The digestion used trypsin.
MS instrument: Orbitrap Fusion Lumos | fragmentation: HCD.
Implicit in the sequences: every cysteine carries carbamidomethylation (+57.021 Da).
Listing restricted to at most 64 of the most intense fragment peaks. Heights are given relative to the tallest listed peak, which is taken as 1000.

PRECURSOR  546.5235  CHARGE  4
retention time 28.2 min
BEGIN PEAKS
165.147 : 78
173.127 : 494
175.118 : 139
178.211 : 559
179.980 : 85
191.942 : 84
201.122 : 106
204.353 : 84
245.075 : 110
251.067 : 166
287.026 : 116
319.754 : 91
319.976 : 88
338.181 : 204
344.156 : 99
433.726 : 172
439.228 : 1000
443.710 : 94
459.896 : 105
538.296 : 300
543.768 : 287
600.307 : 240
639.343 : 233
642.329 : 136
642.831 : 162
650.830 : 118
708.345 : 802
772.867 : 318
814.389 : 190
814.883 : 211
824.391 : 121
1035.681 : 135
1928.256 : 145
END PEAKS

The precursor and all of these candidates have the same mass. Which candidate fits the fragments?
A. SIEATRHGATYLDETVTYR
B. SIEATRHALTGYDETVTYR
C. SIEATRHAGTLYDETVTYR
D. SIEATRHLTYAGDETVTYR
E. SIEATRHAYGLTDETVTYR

Option E. Matches (b and y ions) = 9 for A, 10 for B, 10 for C, 9 for D and 12 for E.

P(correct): 99%
Peak assignments:
175.118,y1
338.181,y2
439.228,y3
538.296,y4
639.343,y5
201.122,b2
433.726,b8^2+
543.768,b10^2+
600.307,b11^2+
650.830,b12^2+
708.345,b13^2+
772.867,b14^2+
814.389,b15-H2O^2+
814.883,b15-NH3^2+
173.127,a2
245.075,int DE